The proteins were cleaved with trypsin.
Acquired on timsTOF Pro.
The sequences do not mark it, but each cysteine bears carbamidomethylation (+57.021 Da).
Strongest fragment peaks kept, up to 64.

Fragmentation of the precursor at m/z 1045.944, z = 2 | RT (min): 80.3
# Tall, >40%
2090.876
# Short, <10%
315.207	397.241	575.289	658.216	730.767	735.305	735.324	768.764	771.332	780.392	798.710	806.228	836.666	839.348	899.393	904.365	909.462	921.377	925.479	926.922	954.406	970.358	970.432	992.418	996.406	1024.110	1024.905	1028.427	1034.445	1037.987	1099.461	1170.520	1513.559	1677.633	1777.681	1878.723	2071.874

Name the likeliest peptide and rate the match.
VLTTCCGEAEAQTCFDTK 0.99

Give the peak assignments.
- precursor, 2090.876
- y16, 1878.723
- y6, 771.332
- y8, 970.432
- y15, 1777.681
- y7, 899.393
- y10, 1170.520
- b8, 921.377
- y9, 1099.461
- b5, 575.289
- b4-H2O, 397.241
- y17^2, 996.406
- b9, 992.418
- b6, 735.324

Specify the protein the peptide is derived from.
Albumin 1 (alb1, P21848, Salmo salar), residues 182 to 199; the same sequence is also encoded elsewhere (other genes: 3).

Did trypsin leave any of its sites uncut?
No.

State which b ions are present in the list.
b5, b6, b8 and b9.

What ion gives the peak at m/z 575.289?
The ion b5 gives the peak at m/z 575.289; it corresponds to the first 5 residues (VLTTC), charge 1+.